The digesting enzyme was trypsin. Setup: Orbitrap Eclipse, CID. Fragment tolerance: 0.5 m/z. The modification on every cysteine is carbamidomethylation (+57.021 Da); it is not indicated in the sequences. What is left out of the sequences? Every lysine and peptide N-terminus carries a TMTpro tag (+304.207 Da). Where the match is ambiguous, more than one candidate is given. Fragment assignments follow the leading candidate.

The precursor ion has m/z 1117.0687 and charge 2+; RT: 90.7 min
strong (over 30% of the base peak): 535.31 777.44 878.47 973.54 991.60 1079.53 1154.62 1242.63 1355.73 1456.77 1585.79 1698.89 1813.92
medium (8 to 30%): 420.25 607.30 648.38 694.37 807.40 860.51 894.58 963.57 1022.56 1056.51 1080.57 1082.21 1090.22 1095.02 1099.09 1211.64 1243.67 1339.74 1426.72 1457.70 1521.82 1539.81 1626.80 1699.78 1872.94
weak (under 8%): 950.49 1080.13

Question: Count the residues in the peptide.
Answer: 17 amino acid residues.

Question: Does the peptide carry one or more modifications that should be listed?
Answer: Modifications to report: none.

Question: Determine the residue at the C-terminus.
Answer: Residue: arginine (R).

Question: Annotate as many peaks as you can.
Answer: {"607.30": "y5", "694.37": "y6", "807.40": "y7", "894.58": "y8", "1022.56": "y9", "1079.53": "y10", "1242.63": "y11", "1355.73": "y12", "1456.77": "y13", "1585.79": "y14", "1698.89": "y15", "1813.92": "y16", "420.25": "b1", "535.31": "b2", "648.38": "b3", "777.44": "b4", "878.47": "b5", "991.60": "b6", "1154.62": "b7", "1211.64": "b8", "1339.74": "b9", "1426.72": "b10", "1539.81": "b11", "1626.80": "b12", "1872.94": "b14", "860.51": "b5-H2O", "973.54": "b6-H2O", "1521.82": "b11-H2O", "963.57": "a6", "1243.67": "y11 isotope", "1457.70": "y13 isotope", "1699.78": "y15 isotope"}

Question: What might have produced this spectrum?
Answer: {"DDLETIYGQSLSFVGER": "99%"}